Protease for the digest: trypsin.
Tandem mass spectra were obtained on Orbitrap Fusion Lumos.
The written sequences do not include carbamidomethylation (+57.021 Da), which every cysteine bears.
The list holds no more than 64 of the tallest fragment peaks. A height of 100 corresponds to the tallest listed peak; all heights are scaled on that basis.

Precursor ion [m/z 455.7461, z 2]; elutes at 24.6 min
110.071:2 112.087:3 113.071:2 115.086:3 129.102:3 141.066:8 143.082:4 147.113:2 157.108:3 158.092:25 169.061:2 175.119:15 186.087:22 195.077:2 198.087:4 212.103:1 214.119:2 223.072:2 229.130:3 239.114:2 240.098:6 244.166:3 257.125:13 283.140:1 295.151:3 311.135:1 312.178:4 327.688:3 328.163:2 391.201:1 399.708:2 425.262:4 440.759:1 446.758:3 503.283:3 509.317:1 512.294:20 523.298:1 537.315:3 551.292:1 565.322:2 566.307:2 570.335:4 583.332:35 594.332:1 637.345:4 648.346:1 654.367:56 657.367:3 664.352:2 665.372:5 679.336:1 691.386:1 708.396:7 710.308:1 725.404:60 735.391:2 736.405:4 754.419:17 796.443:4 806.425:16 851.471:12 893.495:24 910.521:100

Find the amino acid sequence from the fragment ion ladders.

The 2+ precursor ion, m/z 455.7461, has neutral mass 909.478 Da.

y ladder from the C-terminus, baseline water + proton = 19.018:
y1 175.119: +156.101 = R
y2 312.178: +137.059 = H
y3 425.262: +113.084 = L/I
y4 512.294: +87.032 = S
y5 583.332: +71.038 = A
y6 654.367: +71.035 = A
y7 725.404: +71.037 = A
y8 796.443: +71.039 = A
From the final y ion to the full peptide (MH+): 114.04 = N

b ions: N-terminus first, starting mass one proton (1.007):
b2 186.087: +185.080 = a gap (could be A + N, or G + Q, in either order)
b3 257.125: +71.038 = A
b4 328.163: +71.038 = A

With a calculated mass of 909.478 Da, NAAAASLHR is the matched peptide. The ladders do not distinguish L from I.

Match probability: 0.99
Interpreted peaks:
y7 725.404
y6 654.367
y5 583.332
a2 158.092
b2 186.087
y4 512.294
y1 175.119
b3 257.125
b3-NH3 240.098
y6-NH3 637.345
int. AA 143.082
y2 312.178
y3 425.262
y8 796.443
y2-NH3 295.151
a3 229.130
y6(2+) 327.688
y1-H2O 157.108
int. AA-CO 115.086
immonium R-NH3 112.087
immonium H 110.071
b2-NH3 169.061
int. AAA 214.119
b3-H2O 239.114
b4 328.163
y5-NH3 566.307
y5-H2O 565.322
b4-NH3 311.135